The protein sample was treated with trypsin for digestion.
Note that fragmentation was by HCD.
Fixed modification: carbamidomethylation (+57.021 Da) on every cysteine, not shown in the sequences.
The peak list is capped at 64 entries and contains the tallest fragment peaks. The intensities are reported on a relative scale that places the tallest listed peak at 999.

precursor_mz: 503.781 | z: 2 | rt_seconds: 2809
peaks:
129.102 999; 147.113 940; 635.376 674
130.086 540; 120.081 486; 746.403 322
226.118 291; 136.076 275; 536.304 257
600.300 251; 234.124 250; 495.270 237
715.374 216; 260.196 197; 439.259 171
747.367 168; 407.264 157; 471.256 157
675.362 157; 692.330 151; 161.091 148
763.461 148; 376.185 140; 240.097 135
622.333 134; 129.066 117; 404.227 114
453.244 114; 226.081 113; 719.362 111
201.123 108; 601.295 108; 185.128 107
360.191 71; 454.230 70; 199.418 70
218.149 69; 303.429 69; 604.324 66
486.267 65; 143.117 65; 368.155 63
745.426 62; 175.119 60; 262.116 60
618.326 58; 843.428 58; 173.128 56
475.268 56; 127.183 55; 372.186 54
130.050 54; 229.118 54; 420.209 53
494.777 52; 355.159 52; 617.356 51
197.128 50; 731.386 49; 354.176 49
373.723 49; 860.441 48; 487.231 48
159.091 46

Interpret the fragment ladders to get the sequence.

The uncharged mass of the precursor at m/z 503.781 (2+) is 1005.547 Da.

y ions, from the C-terminus, starting at water plus a proton (19.018):
y1 147.113: +128.095 = K
y2 260.196: +113.083 = L/I
y4 536.304: +276.108 = maybe E + F; order not shown
y5 635.376: +99.072 = V
Delta mass, final y ion to intact peptide (MH+): 371.18 = a gap that this step does not resolve

Starting from a proton (1.007), the b series reads from the N-terminus:
b(n) 372.186: +371.179 = a gap that this step does not resolve
b(n) 471.256: +99.070 = V
b(n) 618.326: +147.070 = F
b(n) 747.367: +129.041 = E
Mass difference, last b ion to MH+ minus H2O: 241.18 = maybe K + L/I; order not shown

Combined: (371.179 Da)VFELK. These steps give only the mass of each gap. I and L are not distinguished.

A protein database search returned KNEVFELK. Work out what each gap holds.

371.179 = KNE (calculated 371.180)
Whole peptide: calculated 1005.549 Da, measured 1005.547.

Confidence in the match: confident, 98%
Matched peaks: imm(F) (120.081) | y1-H2O (129.102) | y1-NH3 (130.086) | y1 (147.113) | int(EV-CO) (201.123) | b2-NH3 (226.118) | int(EV) (229.118) | y2 (260.196) | b3-H2O (354.176) | b3-NH3 (355.159) | b3 (372.186) | int(EVF) (376.185) | b4-H2O (453.244) | b4-NH3 (454.230) | b4 (471.256) | precursor-H2O++ (494.777) | precursor-NH3++ (495.270) | y4 (536.304) | b5-NH3 (601.295) | b5 (618.326) | y5 (635.376) | y6-H2O (746.403) | b6 (747.367) | b7-NH3 (843.428)